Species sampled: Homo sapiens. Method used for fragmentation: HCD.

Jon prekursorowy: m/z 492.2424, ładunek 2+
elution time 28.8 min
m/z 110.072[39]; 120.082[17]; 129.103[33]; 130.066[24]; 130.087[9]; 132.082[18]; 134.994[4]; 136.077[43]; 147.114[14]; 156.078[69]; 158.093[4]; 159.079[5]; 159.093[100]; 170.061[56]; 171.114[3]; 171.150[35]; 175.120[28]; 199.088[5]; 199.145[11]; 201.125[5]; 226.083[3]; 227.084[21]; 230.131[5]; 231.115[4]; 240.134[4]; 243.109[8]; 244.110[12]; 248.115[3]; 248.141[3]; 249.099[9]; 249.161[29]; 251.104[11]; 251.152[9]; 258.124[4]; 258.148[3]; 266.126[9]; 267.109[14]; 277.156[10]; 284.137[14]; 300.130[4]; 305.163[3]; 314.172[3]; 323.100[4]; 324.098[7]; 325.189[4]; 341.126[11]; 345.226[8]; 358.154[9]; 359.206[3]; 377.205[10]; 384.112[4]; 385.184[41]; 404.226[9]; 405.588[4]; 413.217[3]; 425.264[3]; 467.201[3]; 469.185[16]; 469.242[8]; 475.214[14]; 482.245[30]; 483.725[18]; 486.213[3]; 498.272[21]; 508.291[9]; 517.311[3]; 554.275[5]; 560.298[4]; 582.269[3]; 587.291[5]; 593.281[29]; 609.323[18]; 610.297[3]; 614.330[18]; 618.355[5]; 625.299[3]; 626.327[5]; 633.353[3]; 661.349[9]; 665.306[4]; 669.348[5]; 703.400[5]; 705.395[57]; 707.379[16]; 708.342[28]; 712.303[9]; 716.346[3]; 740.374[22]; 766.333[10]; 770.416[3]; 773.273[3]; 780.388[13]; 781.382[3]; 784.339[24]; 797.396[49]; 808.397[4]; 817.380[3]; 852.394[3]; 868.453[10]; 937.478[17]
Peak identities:
- 156.078: y1 +H
- 284.137: y2 +Q
- 385.184: y3 +T
- 498.272: y4 +L
- 626.327: y5 +Q
- 740.374: y6 +N
- 797.396: y7 +G
- 244.110: b2 +WG
- 358.154: b3 +N
- 486.213: b4 +Q
- 266.126: y2-H2O
- 267.109: y2-NH3
- 341.126: b3-NH3
- 469.185: b4-NH3
- 582.269: b5-NH3
- 483.725: precursor-NH3++
- 300.130: GNQ internal
- 413.217: GNQL internal
- 110.072: imm(H)
- 159.093: imm(W)
Peptide candidates:
1. WGNQLTQH - 99%
PTMs: none
Formula: C43H62N14O13
Matched intensity: 34%
Protein: Zinc finger protein 331 (ZNF331, Q9NQX6)
Protein positions: 170-177
Precursor neutral mass: 982.470 Da
Order taken from the database: none